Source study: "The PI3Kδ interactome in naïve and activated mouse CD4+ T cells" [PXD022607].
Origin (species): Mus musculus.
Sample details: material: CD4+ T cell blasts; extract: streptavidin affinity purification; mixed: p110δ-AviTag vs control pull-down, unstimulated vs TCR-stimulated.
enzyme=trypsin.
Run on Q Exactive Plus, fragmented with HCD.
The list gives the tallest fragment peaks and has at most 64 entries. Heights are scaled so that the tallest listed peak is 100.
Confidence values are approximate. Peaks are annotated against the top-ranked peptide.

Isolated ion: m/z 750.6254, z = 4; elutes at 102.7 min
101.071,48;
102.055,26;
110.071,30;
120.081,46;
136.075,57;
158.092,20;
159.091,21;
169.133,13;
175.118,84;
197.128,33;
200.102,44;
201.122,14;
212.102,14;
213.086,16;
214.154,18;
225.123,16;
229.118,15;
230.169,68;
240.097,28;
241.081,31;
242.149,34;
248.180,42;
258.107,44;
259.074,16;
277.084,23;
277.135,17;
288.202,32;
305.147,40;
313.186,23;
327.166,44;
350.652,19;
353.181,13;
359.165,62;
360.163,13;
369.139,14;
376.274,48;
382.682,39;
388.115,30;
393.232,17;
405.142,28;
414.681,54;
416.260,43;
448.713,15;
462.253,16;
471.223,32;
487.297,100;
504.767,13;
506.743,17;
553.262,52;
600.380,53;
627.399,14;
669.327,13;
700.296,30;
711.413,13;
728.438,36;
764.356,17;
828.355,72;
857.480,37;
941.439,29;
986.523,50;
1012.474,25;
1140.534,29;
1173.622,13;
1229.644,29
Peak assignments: imm Q = 101.07, imm E = 102.06, imm Y = 136.08, y(1)-NH3 = 158.09, y(1) = 175.12, whole tag = 230.17, y(2) = 288.20, int(QLA) = 313.19, b(1) = 393.23, int(QEM(ox)) = 405.14, y(3) = 416.26, y(4) = 487.30, b(2) = 553.26, y(5) = 600.38, b(3) = 700.30, y(6)-NH3 = 711.41, y(6) = 728.44, b(4)-CH4SO = 764.36, b(4) = 828.36, y(7) = 857.48, b(5) = 941.44, y(8) = 986.52, b(6) = 1012.47, b(7) = 1140.53, y(11) = 1229.64
Ranking:
#1 (tmt)-YC(cam)M(ox)QLAQIQEM(ox)IGSVEEQLAQLR | 99%
Mods: a TMT 6/10/11-plex tag on the N-terminus, carbamidomethylation on C2, oxidation on M3 and oxidation on M11 | Chemical formula: C124[13C]4H212N33[15N]O42S3 | Calculated mass: 2998.4765 Da | Explained intensity: 50% | Bond coverage: 16 of 22 | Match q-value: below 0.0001 | Neutral mass: 2998.472 Da | Stretches of unproven order: I8-I12, G13-V15